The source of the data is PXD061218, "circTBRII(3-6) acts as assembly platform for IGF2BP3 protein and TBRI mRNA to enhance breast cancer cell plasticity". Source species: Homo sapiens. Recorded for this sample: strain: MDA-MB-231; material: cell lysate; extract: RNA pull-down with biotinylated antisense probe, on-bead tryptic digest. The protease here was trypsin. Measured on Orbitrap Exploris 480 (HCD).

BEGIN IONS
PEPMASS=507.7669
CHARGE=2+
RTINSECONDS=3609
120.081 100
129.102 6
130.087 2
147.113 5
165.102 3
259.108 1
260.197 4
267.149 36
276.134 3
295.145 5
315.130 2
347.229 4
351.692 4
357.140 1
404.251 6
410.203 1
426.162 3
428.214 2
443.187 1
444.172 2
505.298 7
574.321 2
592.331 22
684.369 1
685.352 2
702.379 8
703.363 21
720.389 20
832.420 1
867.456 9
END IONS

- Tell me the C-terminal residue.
  Lysine (K)

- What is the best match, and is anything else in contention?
  FFQSTGSLK (99%)

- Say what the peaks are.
  Imm-F = 120.081, y1-H2O = 129.102, y1-NH3 = 130.087, y1 = 147.113, y2 = 260.197, a2 = 267.149, int. FQ = 276.134, b2 = 295.145, y3 = 347.229, y7-H2O^2 = 351.692, y4 = 404.251, y5 = 505.298, y6-H2O = 574.321, y6 = 592.331, y7-H2O = 702.379, y7-NH3 = 703.363, y7 = 720.389, y8 = 867.456

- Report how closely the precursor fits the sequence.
  That is an error of +1.0 ppm, since the calculated m/z is 507.7664.